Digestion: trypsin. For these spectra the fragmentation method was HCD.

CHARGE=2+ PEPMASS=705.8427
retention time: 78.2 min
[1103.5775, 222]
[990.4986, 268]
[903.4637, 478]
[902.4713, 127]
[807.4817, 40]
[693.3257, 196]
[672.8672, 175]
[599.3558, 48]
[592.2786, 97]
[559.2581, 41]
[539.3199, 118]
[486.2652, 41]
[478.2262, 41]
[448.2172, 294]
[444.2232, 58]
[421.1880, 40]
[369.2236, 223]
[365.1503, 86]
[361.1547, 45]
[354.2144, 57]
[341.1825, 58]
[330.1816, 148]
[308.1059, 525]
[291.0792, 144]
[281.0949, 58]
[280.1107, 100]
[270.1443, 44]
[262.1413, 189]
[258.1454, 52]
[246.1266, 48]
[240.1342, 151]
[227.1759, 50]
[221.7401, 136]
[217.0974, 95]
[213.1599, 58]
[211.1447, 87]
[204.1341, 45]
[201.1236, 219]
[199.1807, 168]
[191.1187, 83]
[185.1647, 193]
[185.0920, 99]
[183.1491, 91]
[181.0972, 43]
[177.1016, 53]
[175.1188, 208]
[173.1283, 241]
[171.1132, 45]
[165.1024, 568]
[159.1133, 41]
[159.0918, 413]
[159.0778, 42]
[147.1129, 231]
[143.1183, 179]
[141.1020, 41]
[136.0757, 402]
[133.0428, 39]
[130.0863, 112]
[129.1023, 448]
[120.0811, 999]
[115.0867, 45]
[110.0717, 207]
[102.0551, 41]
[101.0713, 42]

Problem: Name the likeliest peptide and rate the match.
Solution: FC[Carbamidomethyl]LSPLTN[Deamidated]LC[Carbamidomethyl]GK
Posterior probability: 99%
Close rivals: -

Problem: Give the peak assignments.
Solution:
immonium F 120.0811
y1-H2O 129.1023
y1-NH3 130.0863
immonium C(cam) 133.0428
y1 147.1129
y2 204.1341
a2 280.1107
b2 308.1059
int(C[Carbamidomethyl]LS) 361.1547
b3 421.1880
y5 592.2786
y6 693.3257
y8 903.4637
y9 990.4986
y10 1103.5775

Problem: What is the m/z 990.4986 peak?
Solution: The identity of the m/z 990.4986 peak is y9: the last 9 residues (SPLTNLCGK), charge 1+.

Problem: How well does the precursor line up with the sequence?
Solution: The calculated m/z is 705.8414, so the error is +1.8 ppm.

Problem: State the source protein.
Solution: All-trans-retinol dehydrogenase [NAD(+)] ADH4 (ADH4, P08319), residues 104 to 115.

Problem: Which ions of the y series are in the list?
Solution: y1, y2, y5, y6, y8, y9 and y10.